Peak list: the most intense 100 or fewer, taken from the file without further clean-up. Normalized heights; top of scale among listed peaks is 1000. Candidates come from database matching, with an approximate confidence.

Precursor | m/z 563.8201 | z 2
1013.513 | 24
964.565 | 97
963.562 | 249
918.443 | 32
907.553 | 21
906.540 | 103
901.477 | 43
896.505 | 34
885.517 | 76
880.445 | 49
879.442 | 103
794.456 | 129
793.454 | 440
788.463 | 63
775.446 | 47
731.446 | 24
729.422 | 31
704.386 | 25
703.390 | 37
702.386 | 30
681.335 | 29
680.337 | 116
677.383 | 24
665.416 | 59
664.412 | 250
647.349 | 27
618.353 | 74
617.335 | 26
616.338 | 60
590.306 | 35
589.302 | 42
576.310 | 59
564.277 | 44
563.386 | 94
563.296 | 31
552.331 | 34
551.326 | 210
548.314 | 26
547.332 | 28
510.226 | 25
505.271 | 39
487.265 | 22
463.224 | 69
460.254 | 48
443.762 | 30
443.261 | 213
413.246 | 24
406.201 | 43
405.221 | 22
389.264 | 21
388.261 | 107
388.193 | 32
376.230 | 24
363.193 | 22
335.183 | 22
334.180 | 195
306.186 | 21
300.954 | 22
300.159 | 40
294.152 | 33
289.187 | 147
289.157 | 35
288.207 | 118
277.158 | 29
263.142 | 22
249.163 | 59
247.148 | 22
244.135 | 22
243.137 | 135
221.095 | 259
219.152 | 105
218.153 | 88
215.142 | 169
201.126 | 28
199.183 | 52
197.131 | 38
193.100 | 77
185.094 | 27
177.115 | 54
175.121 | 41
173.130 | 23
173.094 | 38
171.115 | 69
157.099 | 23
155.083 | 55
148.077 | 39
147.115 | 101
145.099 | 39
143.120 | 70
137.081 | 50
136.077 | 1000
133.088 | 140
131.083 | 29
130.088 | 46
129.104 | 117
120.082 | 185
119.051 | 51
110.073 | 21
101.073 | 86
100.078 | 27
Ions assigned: 147.12 (y1); 218.15 (y2); 289.19 (y3); 388.26 (y4); 551.33 (y5); 664.41 (y6); 793.45 (y7); 906.54 (y8); 963.56 (y9); 221.10 (b2); 334.18 (b3); 463.22 (b4); 576.31 (b5); 129.10 (y1-H2O); 130.09 (y1-NH3); 201.13 (y2-NH3); 775.45 (y7-H2O); 193.10 (a2); 306.19 (a3); 548.31 (a5); 143.12 (internal GI-CO); 171.12 (internal GI); 215.14 (internal IE-CO); 243.14 (internal IE); 249.16 (internal IY-CO); 263.14 (internal YV); 277.16 (internal IY); 300.16 (internal GIE); 376.23 (internal IYV); 388.19 (internal EIY-H2O); 405.22 (internal YVAA); 406.20 (internal EIY); 413.25 (internal GIEI); 505.27 (internal EIYV); 136.08 (Imm-Y); 137.08 (Imm-Y isotope); 335.18 (b3 isotope); 389.26 (y4 isotope); 552.33 (y5 isotope); 665.42 (y6 isotope); 794.46 (y7 isotope); 964.57 (y9 isotope)
Best match: YGIEIYVAAK [99%]
Formula: C54H83N11O15
Monoisotopic mass: 1125.6070 Da
Error: +16.5 ppm
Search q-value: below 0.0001
Neutral mass: 1125.626 Da
Stretches of unproven order: none

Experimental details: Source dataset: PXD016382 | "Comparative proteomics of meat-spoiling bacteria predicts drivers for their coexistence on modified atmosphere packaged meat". Sample conditions: material: bacterial cells; medium: meat simulation medium; time: exponential growth phase. Digested with trypsin. Which instrument and fragmentation? Q Exactive HF-X and HCD.